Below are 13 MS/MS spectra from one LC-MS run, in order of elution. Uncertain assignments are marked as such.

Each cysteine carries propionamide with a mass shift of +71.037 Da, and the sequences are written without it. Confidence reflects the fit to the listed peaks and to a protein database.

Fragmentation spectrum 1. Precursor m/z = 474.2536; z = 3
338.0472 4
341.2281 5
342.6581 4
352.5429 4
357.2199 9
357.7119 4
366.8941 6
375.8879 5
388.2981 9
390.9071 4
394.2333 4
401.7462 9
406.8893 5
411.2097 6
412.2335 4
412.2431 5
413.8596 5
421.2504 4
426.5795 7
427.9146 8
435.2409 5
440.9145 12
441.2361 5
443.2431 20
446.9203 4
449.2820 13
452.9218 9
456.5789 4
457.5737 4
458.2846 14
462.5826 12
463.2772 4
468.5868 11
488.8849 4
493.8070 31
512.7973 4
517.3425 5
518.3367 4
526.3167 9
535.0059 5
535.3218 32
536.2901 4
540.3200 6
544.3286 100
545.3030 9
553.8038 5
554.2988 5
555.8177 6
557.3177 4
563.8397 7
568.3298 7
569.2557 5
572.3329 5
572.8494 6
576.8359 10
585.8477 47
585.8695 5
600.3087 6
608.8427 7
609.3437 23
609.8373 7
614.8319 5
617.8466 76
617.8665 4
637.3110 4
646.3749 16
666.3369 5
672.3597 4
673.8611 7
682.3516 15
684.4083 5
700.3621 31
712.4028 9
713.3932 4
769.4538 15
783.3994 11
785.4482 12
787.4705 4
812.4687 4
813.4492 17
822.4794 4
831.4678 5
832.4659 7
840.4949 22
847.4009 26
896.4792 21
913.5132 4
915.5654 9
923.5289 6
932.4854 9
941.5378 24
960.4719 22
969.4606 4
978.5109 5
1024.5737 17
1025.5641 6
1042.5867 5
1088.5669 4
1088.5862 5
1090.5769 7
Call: GEM[+15.9949]TALREELKK (99%)
Monoisotopic mass: 1419.7392 Da
What each peak is: int(ALR) at 341.2281, y3 at 388.2981, y6^2+ at 401.7462, y10^3+ at 412.2335, y7-H2O^2+ at 449.2820, parent-CH4SO^3+ at 452.9218, y7^2+ at 458.2846, parent-NH3^3+ at 468.5868, y8^2+ at 493.8070, y4 at 517.3425, y9-H2O^2+ at 535.3218, y9^2+ at 544.3286, y10-CH4SO^2+ at 585.8477, y10-H2O^2+ at 608.8427, y10-NH3^2+ at 609.3437, y10^2+ at 617.8466, y5 at 646.3749, y11-NH3^2+ at 673.8611, y6-NH3 at 785.4482, y7 at 915.5654, b9-CH4SO at 969.4606

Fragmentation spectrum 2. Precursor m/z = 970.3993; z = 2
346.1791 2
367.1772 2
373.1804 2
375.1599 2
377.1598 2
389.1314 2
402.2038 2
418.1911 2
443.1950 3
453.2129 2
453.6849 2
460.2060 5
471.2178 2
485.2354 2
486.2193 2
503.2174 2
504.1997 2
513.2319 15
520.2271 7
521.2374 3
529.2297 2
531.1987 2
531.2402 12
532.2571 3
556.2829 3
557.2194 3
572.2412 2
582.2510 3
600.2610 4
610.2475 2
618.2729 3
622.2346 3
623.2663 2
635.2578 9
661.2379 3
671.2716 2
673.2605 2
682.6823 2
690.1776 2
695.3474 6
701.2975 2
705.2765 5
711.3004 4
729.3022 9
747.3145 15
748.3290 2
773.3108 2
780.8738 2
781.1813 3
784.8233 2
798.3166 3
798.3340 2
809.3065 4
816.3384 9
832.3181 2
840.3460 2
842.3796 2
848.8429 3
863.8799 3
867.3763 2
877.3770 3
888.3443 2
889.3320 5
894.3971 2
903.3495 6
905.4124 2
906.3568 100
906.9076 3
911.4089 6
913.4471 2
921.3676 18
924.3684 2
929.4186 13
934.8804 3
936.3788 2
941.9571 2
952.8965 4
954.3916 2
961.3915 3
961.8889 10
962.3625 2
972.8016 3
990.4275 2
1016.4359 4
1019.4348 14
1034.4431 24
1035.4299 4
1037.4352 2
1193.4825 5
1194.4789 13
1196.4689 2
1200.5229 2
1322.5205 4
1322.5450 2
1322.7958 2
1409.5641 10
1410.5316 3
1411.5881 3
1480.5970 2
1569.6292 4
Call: ATAESASECLPCDCNGR (99%)
Monoisotopic mass: 1938.7870 Da
What each peak is: y3 at 346.1791, b5 at 460.2060, b6-H2O at 513.2319, y4 at 520.2271, b6 at 531.2402, b7-H2O at 600.2610, b7 at 618.2729, y5 at 635.2578, y11^2+ at 705.2765, b8-H2O at 729.3022, b8 at 747.3145, y6 at 809.3065, y14^2+ at 848.8429, y7-H2O at 888.3443, y7-NH3 at 889.3320, b9-H2O at 903.3495, y7 at 906.3568, b9 at 921.3676, y16^2+ at 934.8804, parent-H2O^2+ at 961.3915, parent-NH3^2+ at 961.8889, b10-H2O at 1016.4359, y8 at 1019.4348, b10 at 1034.4431, y9 at 1193.4825, y10 at 1322.5205, y11 at 1409.5641, y12 at 1480.5970

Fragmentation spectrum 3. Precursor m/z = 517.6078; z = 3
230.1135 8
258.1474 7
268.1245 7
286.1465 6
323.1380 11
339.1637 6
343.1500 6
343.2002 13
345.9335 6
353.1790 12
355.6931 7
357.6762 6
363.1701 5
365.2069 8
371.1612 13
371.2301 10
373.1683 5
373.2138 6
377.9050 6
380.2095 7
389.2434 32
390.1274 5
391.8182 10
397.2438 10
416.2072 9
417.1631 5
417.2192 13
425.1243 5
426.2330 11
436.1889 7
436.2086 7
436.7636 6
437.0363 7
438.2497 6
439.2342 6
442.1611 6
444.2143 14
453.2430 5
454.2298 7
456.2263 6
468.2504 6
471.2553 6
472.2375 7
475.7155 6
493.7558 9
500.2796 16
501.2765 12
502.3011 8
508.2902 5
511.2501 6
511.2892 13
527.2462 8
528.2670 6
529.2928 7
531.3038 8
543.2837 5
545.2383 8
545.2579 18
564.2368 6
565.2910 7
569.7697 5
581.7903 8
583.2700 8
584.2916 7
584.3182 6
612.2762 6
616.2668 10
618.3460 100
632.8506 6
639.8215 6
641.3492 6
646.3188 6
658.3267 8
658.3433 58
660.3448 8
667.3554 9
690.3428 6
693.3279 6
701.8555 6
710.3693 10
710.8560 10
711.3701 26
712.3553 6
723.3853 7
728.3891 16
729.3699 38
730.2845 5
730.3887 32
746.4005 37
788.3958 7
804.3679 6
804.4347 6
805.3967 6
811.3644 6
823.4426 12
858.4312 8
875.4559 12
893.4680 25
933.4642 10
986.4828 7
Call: LKESAEFQTQLEK (99%)
Monoisotopic mass: 1549.7988 Da
What each peak is: int(QT) at 230.1135, y2-H2O at 258.1474, b3 at 371.2301, y3 at 389.2434, int(ESAE) at 417.1631, int(QTQL) at 471.2553, int(TQLE) at 472.2375, y4-NH3 at 500.2796, b5-H2O at 511.2892, b5 at 529.2928, b10^2+ at 581.7903, y5 at 618.3460, y11-H2O^2+ at 646.3188, b6 at 658.3433, y12-H2O^2+ at 710.3693, y12-NH3^2+ at 710.8560, y6-H2O at 728.3891, y6-NH3 at 729.3699, y6 at 746.4005, b7-NH3 at 788.3958, b7 at 805.3967, y7-H2O at 875.4559, y7 at 893.4680, b8 at 933.4642

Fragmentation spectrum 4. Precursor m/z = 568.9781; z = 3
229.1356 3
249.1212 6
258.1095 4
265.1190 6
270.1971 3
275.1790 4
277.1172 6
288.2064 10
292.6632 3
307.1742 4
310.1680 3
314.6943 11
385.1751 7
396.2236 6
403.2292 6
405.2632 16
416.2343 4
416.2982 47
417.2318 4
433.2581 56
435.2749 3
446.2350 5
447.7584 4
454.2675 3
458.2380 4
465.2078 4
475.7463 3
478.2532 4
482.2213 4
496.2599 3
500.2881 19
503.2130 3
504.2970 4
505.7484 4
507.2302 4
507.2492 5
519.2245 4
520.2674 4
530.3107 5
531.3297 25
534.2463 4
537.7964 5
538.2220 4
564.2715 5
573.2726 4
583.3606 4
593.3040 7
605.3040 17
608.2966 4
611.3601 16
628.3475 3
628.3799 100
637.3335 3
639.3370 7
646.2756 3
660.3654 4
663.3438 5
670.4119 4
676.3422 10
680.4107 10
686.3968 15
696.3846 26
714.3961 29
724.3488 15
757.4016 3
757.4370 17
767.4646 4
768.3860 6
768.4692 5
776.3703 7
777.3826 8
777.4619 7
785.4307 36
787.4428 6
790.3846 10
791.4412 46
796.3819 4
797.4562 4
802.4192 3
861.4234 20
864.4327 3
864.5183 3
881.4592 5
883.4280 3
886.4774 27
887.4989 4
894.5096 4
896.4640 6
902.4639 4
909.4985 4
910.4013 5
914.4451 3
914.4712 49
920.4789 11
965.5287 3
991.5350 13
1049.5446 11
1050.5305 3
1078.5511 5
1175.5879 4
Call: RLYPPSAEYPDLRK (99%)
Monoisotopic mass: 1703.8995 Da
What each peak is: b2 at 270.1971, y5^2+ at 314.6943, int(PSAE) at 385.1751, y6^2+ at 396.2236, a3 at 405.2632, b3-NH3 at 416.2343, y3 at 416.2982, b3 at 433.2581, int(PPSAE) at 482.2213, y8^2+ at 496.2599, b4 at 530.3107, y4 at 531.3297, y5-NH3 at 611.3601, y5 at 628.3799, a6 at 686.3968, b6-H2O at 696.3846, b6 at 714.3961, a7 at 757.4370, b7 at 785.4307, y6 at 791.4412, a8 at 886.4774, b8-H2O at 896.4640, y7-H2O at 902.4639, b8 at 914.4712, y7 at 920.4789, y8 at 991.5350, y9 at 1078.5511, y10 at 1175.5879

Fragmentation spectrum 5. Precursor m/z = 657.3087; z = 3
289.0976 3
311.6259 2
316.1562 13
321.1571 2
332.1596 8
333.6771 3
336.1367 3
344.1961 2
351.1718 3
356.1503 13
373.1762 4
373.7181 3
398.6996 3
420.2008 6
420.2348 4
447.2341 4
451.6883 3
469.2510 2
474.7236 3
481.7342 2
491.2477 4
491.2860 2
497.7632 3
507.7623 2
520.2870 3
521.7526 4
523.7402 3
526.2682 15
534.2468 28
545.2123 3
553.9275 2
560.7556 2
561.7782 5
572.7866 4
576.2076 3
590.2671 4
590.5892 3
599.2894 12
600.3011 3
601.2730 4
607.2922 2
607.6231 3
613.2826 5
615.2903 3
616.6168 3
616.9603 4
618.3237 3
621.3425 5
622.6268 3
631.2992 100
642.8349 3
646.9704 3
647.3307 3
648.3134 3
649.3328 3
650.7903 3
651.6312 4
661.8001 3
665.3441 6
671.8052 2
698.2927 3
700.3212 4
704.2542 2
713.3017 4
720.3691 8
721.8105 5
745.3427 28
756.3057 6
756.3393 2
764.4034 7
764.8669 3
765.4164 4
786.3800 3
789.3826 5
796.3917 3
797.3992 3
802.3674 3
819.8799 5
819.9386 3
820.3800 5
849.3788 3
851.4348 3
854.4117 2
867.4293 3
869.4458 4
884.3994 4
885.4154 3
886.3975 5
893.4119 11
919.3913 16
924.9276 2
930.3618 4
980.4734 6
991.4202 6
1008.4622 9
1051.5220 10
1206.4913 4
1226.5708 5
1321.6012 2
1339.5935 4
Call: SPFPVHVSEACNPNACR (99%)
Monoisotopic mass: 1968.8935 Da
What each peak is: int(CN) at 289.0976, y5^2+ at 316.1562, b3 at 332.1596, int(FPV) at 344.1961, y6^2+ at 373.1762, y3 at 420.2008, y7-NH3^2+ at 451.6883, b9-H2O^2+ at 481.7342, int(PVHVS) at 520.2870, b10^2+ at 526.2682, y4 at 534.2468, b11^2+ at 613.2826, y5 at 631.2992, b6-H2O at 647.3307, int(PVHVSE) at 649.3328, parent-NH3^3+ at 651.6312, b12-NH3^2+ at 661.8001, b6 at 665.3441, y12-NH3^2+ at 713.3017, y12^2+ at 721.8105, y6 at 745.3427, b7 at 764.4034, b15-H2O^2+ at 802.3674, y14^2+ at 819.8799, y14^2+ M+1 at 820.3800, b8 at 851.4348, y15-H2O^2+ at 884.3994, y15^2+ at 893.4119, y7 at 919.3913, b9 at 980.4734, b10 at 1051.5220, y10 at 1206.4913, b12-H2O at 1321.6012, b12 at 1339.5935

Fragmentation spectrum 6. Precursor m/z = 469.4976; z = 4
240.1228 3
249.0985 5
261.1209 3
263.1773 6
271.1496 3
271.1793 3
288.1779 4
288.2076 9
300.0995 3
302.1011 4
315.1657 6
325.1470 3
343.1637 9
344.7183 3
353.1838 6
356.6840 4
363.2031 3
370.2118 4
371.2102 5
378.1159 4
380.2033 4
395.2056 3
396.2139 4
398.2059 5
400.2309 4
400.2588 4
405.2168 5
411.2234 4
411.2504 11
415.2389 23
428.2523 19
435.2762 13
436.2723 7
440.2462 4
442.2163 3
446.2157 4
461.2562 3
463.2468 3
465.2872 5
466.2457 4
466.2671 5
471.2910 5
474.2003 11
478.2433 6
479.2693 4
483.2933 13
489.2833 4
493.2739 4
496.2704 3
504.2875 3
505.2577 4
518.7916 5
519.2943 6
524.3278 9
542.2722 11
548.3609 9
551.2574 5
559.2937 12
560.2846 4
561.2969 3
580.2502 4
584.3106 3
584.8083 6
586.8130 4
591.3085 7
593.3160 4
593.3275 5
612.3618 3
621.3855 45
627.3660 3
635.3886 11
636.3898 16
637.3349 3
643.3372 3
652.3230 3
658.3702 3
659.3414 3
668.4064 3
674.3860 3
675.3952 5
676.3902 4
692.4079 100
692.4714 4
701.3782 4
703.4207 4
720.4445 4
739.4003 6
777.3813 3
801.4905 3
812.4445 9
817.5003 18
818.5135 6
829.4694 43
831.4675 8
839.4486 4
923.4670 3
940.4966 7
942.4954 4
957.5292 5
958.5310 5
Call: LKGEMMDLQHGSLFLR (99%)
Monoisotopic mass: 1873.9543 Da
What each peak is: y2-NH3 at 271.1793, y2 at 288.2076, int(KGE) at 315.1657, int(MMD) at 378.1159, int(HGSL) at 395.2056, a4 at 400.2588, int(GSLF) at 405.2168, b4-NH3 at 411.2234, y7^2+ at 415.2389, b4 at 428.2523, y3 at 435.2762, y8^2+ at 479.2693, b5-NH3 at 542.2722, y4 at 548.3609, b5 at 559.2937, y10-H2O^2+ at 584.3106, y10-NH3^2+ at 584.8083, y10^2+ at 593.3275, y5 at 635.3886, y6-NH3 at 675.3952, y6 at 692.4079, y7-NH3 at 812.4445, y7 at 829.4694, y8-NH3 at 940.4966, y8 at 957.5292, y8 M+1 at 958.5310

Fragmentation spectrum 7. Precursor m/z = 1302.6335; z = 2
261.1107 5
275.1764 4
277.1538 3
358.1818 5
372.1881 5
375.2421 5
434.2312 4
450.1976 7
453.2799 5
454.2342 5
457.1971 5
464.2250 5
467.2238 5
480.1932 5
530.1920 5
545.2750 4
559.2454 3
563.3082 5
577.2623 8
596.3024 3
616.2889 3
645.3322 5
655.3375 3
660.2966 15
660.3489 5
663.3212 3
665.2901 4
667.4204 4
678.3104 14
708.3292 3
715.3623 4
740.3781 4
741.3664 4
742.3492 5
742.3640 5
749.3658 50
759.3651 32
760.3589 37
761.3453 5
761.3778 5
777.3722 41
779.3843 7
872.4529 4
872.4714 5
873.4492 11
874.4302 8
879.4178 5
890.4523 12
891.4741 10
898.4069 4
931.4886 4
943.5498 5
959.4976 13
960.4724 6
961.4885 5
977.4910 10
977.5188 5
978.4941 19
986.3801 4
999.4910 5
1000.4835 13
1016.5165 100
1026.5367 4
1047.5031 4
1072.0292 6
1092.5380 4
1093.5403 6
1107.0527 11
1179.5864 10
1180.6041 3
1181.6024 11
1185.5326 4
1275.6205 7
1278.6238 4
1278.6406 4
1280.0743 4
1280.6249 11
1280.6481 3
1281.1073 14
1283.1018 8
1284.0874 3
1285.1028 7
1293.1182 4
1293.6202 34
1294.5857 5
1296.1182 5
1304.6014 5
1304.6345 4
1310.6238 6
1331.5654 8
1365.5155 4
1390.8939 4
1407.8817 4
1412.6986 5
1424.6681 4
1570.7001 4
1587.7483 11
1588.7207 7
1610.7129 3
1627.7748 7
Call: DLYANTVLSGGSTM[+15.9949]YPGIADRMQK (70%); DLYANTVLSGGSTMYPGIADRM[+15.9949]QK (20%)
What each peak is under the best match: y2 at 275.1764, int(LY) at 277.1538, int(YANT) at 450.1976, b5-H2O at 559.2454, b5 at 577.2623, b6-H2O at 660.2966, b6 at 678.3104, b7-H2O at 759.3651, b7-NH3 at 760.3589, b7 at 777.3722, b8-H2O at 872.4529, b8-NH3 at 873.4492, b8 at 890.4523, b9-H2O at 959.4976, b9-NH3 at 960.4724, b9 at 977.4910, b10-H2O at 1016.5165, y21^2+ at 1107.0527, y22-H2O^2+ at 1179.5864, parent-H2O^2+ at 1293.6202, y15-NH3 at 1610.7129, y15 at 1627.7748

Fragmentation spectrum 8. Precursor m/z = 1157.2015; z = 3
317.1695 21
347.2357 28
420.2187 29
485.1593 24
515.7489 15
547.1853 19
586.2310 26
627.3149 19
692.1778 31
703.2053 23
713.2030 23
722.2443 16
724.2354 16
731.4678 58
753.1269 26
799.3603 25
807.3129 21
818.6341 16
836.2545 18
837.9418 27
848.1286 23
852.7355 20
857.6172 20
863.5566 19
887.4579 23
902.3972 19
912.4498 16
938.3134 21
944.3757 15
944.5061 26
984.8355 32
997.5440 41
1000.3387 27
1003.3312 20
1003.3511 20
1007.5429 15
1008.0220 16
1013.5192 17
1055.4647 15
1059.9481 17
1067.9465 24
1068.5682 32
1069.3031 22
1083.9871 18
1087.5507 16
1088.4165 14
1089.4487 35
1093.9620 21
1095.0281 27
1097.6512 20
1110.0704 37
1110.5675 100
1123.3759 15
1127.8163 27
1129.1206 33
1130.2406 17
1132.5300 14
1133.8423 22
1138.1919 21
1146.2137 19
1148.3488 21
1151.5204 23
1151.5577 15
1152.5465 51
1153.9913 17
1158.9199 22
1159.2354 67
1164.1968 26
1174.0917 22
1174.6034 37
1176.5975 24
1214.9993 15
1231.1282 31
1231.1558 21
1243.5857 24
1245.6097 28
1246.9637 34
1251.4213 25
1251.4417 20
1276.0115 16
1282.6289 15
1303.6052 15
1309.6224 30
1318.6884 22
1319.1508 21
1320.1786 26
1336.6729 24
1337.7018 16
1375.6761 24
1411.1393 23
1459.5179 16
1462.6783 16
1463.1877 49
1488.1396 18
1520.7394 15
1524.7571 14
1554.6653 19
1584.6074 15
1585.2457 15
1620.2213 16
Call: ECENCDCLQGFQLTHSLGGGTGSGMGTLLISK (90%)
Monoisotopic mass: 3468.5782 Da
What each peak is: y3 at 347.2357, b4 at 547.1853, b5-H2O at 703.2053, y7 at 731.4678, b6 at 836.2545, y19^2+ at 887.4579, y21^2+ at 1008.0220, b17^2+ at 1067.9465, y23^2+ at 1110.0704, b8 at 1123.3759, parent-NH3^3+ at 1151.5204, y24^2+ at 1174.0917, y24^2+ M+1 at 1174.6034, b9 at 1251.4417, b23^2+ at 1276.0115, y15-NH3 at 1318.6884

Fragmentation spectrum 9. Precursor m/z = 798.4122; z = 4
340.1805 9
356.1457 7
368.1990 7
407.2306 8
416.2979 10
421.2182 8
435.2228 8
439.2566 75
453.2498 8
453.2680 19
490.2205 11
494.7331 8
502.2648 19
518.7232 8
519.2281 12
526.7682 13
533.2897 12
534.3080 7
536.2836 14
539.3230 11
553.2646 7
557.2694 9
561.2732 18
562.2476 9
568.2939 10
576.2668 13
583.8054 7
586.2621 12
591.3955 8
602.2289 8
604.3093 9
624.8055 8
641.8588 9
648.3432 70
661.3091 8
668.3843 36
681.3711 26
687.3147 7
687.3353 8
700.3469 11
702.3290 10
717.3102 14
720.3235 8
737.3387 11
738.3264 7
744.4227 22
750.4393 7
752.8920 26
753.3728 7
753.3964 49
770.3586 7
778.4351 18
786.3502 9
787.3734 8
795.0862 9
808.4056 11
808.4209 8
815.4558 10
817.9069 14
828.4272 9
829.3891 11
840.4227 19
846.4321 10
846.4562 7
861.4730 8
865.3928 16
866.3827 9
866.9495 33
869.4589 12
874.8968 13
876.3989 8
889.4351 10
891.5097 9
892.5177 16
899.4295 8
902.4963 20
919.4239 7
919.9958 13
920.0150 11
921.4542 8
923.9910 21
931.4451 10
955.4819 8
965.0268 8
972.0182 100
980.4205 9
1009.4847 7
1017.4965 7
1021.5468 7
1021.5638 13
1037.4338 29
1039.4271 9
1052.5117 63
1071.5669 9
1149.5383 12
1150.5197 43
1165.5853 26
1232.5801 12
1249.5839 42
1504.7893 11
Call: YASICQQNGIVPIVEPEILPDGDHDLKR (90%)
Monoisotopic mass: 3189.6128 Da
What each peak is: int(EPE) at 356.1457, a4 at 407.2306, y3 at 416.2979, b4 at 435.2228, int(PIVE) at 439.2566, y13^3+ at 502.2648, y9^2+ at 526.7682, y17^3+ at 648.3432, y5 at 668.3843, y18^3+ at 681.3711, b6 at 737.3387, y13^2+ at 752.8920, y14-H2O^2+ at 808.4056, y7 at 840.4227, y23^3+ at 861.4730, b7 at 865.3928, y15^2+ at 866.9495, y17^2+ at 972.0182, y18^2+ at 1021.5468, y9 at 1052.5117, b10 at 1149.5383, y10 at 1165.5853, y13 at 1504.7893

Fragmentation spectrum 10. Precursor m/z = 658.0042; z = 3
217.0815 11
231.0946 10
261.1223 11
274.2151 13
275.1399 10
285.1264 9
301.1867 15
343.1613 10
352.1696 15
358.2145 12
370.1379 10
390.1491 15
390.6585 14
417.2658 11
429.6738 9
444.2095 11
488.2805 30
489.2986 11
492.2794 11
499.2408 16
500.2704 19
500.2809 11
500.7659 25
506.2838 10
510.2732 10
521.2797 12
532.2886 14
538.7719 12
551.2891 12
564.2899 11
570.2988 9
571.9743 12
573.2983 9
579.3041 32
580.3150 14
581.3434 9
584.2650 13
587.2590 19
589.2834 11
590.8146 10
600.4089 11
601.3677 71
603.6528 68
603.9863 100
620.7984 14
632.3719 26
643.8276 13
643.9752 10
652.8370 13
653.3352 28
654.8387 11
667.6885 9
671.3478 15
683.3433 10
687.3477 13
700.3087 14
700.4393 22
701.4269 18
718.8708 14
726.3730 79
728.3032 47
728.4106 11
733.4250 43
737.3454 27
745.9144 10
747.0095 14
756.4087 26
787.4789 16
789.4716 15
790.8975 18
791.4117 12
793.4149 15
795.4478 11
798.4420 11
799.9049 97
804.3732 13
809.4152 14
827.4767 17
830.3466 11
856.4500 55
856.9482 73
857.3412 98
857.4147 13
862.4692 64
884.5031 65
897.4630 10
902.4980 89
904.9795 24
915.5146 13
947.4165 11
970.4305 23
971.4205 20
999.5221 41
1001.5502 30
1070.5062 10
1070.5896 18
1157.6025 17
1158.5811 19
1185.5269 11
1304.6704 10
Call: YPIFFFGTHETAFLGPK (99%)
Monoisotopic mass: 1970.9931 Da
What each peak is: b2 at 261.1223, y3 at 301.1867, int(FFG) at 352.1696, y7-H2O^2+ at 358.2145, y9^2+ at 500.2704, b4 at 521.2797, y11-H2O^2+ at 570.2988, y11^2+ at 579.3041, y16^3+ at 603.6528, y16^3+ M+1 at 603.9863, y6 at 632.3719, y12-H2O^2+ at 643.8276, y12^2+ at 652.8370, y13^2+ at 726.3730, y7 at 733.4250, y14-H2O^2+ at 790.8975, y14^2+ at 799.9049, y15^2+ at 856.4500, y15^2+ M+1 at 856.9482, y8 at 862.4692, y16^2+ at 904.9795, y9 at 999.5221, y11 at 1157.6025, y12 at 1304.6704

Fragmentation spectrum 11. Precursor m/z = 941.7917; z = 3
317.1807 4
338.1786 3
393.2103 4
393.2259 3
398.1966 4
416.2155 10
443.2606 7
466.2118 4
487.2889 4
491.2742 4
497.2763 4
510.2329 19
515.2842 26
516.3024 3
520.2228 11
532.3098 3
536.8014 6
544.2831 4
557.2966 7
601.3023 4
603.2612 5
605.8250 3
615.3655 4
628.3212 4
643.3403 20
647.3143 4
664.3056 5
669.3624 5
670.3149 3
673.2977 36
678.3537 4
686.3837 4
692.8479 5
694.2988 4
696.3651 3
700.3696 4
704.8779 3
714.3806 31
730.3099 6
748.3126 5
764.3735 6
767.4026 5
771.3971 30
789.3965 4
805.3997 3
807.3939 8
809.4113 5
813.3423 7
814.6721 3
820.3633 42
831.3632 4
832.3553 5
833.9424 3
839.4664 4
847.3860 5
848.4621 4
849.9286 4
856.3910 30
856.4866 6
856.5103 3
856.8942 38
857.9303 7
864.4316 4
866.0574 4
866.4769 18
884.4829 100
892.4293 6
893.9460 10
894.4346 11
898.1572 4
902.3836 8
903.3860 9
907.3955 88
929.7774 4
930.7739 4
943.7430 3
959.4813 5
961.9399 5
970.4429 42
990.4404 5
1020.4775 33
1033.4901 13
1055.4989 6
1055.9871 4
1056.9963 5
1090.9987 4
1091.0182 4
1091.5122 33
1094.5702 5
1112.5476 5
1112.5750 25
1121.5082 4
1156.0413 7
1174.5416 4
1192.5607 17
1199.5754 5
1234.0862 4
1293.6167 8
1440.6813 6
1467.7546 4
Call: AVSTGVQAGIPMPCFTTALSFYDGYR (99%)
Monoisotopic mass: 2822.3408 Da
What each peak is: y2 at 338.1786, b5-H2O at 398.1966, b5 at 416.2155, a6 at 487.2889, b6-H2O at 497.2763, y4 at 510.2329, b6 at 515.2842, int(PCFT) at 520.2228, b7 at 643.3403, y11^2+ at 647.3143, y5 at 673.2977, a8 at 686.3837, b8-H2O at 696.3651, b8 at 714.3806, int(PMPCFT) at 748.3126, b9 at 771.3971, y6 at 820.3633, y14-H2O^2+ at 847.3860, y14^2+ at 856.3910, a10 at 856.4866, y14^2+ M+1 at 856.8942, b10-H2O at 866.4769, b10 at 884.4829, y7 at 907.3955, y16-NH3^2+ at 961.9399, y16^2+ at 970.4429, y8 at 1020.4775, y18^2+ at 1055.4989, y19^2+ at 1091.0182, y9 at 1091.5122, b12-H2O at 1094.5702, b12 at 1112.5750, y10-H2O at 1174.5416, y10 at 1192.5607, y11 at 1293.6167, y12 at 1440.6813

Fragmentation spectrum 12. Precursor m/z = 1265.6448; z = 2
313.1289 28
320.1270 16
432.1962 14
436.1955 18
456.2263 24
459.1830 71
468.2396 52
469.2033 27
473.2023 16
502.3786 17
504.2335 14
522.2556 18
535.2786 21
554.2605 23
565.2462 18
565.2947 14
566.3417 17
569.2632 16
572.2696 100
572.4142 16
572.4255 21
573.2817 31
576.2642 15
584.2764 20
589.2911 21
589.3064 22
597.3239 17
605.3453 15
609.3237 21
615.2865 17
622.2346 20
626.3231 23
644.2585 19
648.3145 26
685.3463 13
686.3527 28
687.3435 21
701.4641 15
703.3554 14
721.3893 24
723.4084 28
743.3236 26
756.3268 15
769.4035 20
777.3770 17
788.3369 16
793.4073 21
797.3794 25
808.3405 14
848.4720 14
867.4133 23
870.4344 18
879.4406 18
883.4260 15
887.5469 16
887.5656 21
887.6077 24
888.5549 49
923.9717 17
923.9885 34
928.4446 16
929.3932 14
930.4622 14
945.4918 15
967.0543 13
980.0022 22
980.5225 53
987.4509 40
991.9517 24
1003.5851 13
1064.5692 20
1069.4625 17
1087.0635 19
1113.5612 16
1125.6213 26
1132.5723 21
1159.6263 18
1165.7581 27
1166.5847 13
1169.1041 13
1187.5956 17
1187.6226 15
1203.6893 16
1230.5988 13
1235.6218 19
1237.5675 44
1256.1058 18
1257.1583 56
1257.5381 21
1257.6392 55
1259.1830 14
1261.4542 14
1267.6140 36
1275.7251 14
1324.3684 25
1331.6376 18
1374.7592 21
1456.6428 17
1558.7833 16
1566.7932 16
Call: [-17.0265]-QEAFLLNEDLGDSLDSVEALLKK (90%)
Monoisotopic mass: 2529.2850 Da
What each peak is: b4 at 459.1830, b5-H2O at 554.2605, b5 at 572.2696, y5 at 572.4142, b6 at 685.3463, y6 at 701.4641, y15-NH3^2+ at 793.4073, y8 at 887.5469, b8 at 928.4446, y18^2+ at 980.0022, parent-NH3^2+ at 1257.1583, y13 at 1374.7592

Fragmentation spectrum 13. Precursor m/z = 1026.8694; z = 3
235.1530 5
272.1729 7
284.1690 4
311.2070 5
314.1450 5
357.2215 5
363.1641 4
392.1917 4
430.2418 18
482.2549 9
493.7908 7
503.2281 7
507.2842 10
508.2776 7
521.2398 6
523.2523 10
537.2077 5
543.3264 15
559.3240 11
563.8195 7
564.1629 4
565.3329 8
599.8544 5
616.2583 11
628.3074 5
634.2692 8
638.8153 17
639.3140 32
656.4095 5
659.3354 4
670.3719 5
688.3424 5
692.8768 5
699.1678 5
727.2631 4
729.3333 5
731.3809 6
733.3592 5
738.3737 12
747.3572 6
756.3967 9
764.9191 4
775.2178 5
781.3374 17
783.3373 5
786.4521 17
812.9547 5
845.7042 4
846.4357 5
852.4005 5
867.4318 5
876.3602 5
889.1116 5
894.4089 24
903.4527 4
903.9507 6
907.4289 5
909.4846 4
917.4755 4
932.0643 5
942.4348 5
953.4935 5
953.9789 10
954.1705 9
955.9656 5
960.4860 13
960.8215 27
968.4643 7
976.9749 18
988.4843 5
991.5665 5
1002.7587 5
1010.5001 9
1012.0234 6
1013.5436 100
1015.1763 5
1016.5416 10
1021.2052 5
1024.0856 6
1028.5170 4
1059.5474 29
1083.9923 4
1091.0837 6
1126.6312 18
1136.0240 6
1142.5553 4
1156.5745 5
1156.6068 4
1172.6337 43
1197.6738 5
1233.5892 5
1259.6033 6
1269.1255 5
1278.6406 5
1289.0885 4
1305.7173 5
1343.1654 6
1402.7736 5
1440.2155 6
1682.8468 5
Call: YQALGAELNVLPFCSQFIPMEIISAPR (90%)
Monoisotopic mass: 3077.5718 Da
What each peak is: y2 at 272.1729, b3 at 363.1641, y4 at 430.2418, y9^2+ at 507.2842, y5 at 543.3264, y10^2+ at 563.8195, int(PFCSQ) at 634.2692, y6 at 656.4095, y12-NH3^2+ at 692.8768, b7 at 733.3592, int(PFCSQF) at 781.3374, b8 at 846.4357, y16^2+ at 953.9789, b9 at 960.4860, y9 at 1013.5436, parent-NH3^3+ at 1021.2052, b10 at 1059.5474, y10 at 1126.6312, b11 at 1172.6337

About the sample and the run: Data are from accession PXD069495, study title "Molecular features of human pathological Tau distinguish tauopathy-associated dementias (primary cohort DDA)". The specimen is from Homo sapiens. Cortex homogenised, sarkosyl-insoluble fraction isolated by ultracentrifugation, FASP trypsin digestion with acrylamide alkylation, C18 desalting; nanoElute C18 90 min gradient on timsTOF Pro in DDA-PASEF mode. Cleavage enzyme: trypsin. Spectra from timsTOF Pro.